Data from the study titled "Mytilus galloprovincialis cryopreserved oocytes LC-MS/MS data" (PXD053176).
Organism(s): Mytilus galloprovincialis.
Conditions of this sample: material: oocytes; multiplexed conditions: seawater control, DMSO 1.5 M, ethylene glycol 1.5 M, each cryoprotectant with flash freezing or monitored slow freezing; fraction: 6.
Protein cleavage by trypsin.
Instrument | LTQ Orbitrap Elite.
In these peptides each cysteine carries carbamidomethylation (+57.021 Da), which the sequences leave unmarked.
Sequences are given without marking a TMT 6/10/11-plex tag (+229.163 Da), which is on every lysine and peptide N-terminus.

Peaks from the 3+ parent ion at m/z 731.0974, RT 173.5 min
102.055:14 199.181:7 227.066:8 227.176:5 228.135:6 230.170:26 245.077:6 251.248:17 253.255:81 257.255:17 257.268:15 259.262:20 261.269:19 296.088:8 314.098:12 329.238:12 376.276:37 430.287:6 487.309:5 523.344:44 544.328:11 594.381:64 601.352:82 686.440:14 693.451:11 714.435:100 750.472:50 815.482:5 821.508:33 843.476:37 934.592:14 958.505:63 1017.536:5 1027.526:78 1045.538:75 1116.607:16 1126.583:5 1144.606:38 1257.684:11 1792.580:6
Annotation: [(376.28, "y1"), (523.34, "y2"), (594.38, "y3"), (693.45, "y4"), (750.47, "y5"), (821.51, "y6"), (934.59, "y7"), (329.24, "b1"), (430.29, "b2"), (487.31, "b3"), (544.33, "b4"), (601.35, "b5"), (714.44, "b6"), (843.48, "b7"), (958.51, "b8"), (1045.54, "b9"), (1144.61, "b10"), (1257.68, "b11"), (815.48, "y14-H2O²⁺"), (1027.53, "b9-H2O"), (686.44, "a6"), (1017.54, "a9"), (1116.61, "a10"), (199.18, "int LI-CO"), (227.07, "int ED-H2O"), (227.18, "int LI"), (228.14, "int GGL"), (245.08, "int ED"), (102.06, "imm E"), (230.17, "whole tag")]
Leading candidate: VTGGGLEDSVLIAGVAFK
Reliability: confident
Modifications: only the fixed ones; Formula: C94[13C]8H169N21[15N]2O29; Mass error: +1.7 ppm; Share of listed intensity explained: 82%; Cleavages seen: 17 of 17; Taxon: Mytilus galloprovincialis; Order not shown by the fragments: none